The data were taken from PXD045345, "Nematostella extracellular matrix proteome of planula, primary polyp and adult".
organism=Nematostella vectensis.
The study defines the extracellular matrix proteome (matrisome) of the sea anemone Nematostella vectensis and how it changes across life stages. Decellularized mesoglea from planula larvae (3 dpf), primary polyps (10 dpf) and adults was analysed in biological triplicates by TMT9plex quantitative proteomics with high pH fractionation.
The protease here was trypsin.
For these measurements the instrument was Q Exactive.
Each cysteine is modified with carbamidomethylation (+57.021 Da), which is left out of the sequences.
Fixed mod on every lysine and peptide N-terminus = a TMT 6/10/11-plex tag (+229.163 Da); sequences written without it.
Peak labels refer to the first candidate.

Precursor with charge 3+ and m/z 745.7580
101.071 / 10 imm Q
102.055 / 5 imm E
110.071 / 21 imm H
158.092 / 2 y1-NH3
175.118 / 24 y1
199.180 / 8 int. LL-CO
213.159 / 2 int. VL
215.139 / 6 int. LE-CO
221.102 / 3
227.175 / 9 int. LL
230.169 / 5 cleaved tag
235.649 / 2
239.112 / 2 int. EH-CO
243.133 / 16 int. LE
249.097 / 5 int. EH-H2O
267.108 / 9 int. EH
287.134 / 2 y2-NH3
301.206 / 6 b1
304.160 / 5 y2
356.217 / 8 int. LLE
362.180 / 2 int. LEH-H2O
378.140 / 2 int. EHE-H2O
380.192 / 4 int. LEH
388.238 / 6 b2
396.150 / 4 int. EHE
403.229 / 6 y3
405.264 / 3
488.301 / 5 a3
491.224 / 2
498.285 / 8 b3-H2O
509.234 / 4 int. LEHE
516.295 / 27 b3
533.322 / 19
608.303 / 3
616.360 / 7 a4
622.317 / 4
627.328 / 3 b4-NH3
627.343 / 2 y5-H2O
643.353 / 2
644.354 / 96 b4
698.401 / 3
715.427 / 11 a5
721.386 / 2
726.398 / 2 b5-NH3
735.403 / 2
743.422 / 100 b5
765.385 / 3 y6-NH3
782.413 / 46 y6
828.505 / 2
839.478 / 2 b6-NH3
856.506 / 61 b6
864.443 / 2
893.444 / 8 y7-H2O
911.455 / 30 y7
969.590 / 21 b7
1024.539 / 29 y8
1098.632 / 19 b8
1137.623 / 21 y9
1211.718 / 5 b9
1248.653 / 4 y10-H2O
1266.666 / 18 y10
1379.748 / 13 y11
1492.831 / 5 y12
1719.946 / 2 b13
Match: ASQQVLLELLEHELVER
Confidence: 99%
Modifications: only the fixed ones; Explained intensity: 94%; Taxon: Nematostella vectensis; Precursor neutral mass: 2234.252 Da; Order taken from the database: H12-E13